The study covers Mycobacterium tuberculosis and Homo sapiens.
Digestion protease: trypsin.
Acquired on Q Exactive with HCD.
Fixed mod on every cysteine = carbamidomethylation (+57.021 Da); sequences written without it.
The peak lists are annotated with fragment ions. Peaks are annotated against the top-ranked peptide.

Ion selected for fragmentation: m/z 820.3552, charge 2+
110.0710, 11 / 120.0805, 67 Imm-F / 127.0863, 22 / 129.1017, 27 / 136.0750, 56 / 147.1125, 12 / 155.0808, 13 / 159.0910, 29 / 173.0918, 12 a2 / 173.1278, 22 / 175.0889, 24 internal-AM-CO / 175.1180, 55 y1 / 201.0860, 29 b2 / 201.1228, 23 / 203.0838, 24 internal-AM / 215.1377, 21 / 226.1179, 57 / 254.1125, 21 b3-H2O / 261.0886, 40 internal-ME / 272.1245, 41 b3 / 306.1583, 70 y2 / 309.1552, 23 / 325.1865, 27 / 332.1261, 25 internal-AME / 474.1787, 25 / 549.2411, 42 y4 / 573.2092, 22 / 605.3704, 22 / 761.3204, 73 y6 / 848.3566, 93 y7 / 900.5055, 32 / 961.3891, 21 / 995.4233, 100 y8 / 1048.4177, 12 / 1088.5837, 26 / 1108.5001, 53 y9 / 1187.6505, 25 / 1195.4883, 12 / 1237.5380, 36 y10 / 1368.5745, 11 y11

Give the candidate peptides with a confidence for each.
EAAMELFSPDQDMR
Match confidence: secure

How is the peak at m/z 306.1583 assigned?
Identity of m/z 306.1583: y2 - the last 2 residues (MR), charge 1+.